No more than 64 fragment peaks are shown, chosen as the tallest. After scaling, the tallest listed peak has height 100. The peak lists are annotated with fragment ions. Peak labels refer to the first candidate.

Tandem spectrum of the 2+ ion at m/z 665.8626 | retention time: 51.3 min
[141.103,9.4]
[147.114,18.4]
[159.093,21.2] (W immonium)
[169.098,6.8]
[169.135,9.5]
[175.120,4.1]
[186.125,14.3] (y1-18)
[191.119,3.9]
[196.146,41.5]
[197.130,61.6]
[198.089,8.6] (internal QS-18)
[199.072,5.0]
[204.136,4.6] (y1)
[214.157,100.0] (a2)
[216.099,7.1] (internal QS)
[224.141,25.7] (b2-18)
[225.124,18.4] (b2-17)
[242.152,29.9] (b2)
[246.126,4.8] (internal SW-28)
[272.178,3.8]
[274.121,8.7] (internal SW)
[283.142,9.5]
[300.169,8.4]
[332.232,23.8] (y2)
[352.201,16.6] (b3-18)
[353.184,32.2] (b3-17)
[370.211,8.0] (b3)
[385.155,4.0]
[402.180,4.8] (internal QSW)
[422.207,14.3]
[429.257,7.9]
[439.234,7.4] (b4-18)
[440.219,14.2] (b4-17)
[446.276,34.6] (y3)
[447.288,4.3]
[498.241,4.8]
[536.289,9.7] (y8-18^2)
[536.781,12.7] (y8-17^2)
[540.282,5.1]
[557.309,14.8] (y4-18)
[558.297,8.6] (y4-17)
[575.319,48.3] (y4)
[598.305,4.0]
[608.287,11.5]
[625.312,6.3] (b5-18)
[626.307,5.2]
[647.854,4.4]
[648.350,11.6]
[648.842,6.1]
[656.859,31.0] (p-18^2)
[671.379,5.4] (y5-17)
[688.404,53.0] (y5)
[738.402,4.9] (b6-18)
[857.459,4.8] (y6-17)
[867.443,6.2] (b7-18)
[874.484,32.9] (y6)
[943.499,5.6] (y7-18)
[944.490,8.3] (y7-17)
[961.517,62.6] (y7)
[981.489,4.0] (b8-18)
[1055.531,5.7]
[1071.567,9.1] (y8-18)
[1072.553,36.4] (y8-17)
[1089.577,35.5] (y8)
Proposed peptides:
  QIQSWIENKK[Carbamidomethyl] (prob. 40%)
  QIQSWIENK[Carbamidomethyl]K (prob. 35%)
Localization is not certain.
Precursor neutral mass: 1329.711 Da

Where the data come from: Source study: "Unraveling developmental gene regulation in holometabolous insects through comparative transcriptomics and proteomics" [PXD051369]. Sample source (organism): Bombyx mori. Sample details: material: whole animal; time: egg, freshly laid (white); stage: egg. Proteins were cut into peptides with trypsin. The fragmentation method was HCD, and the measurements were made on Orbitrap Exploris 480.